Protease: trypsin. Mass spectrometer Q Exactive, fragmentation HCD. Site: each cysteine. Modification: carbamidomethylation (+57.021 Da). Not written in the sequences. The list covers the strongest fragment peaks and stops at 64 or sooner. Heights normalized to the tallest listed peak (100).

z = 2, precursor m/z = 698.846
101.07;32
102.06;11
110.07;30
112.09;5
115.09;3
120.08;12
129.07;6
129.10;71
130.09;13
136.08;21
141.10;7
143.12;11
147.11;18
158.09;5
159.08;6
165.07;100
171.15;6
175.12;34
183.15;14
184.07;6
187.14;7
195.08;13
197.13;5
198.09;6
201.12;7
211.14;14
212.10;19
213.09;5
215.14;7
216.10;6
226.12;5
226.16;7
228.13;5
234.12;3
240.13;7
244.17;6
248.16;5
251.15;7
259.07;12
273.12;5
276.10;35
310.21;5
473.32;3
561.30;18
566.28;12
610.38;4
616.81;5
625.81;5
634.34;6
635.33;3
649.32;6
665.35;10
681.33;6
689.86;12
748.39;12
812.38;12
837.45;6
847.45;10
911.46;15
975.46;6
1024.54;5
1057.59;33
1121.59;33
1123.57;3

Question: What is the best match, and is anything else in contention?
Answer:
#1 M(+15.99)QPLVM(+15.99)VSSGSTK (confidence 99%)

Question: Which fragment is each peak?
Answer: 147.11 -> y1, 248.16 -> y2, 566.28 -> y6, 665.35 -> y7, 812.38 -> y8, 911.46 -> y9, 1024.54 -> y10, 1121.59 -> y11, 561.30 -> y11 2+, 276.10 -> b2, 129.10 -> y1-H2O, 130.09 -> y1-NH3, 748.39 -> y8-CH4SO, 847.45 -> y9-CH4SO, 1057.59 -> y11-CH4SO, 616.81 -> y12-NH3 2+, 212.10 -> b2-CH4SO, 259.07 -> b2-NH3, 310.21 -> internal PLV, 101.07 -> immonium Q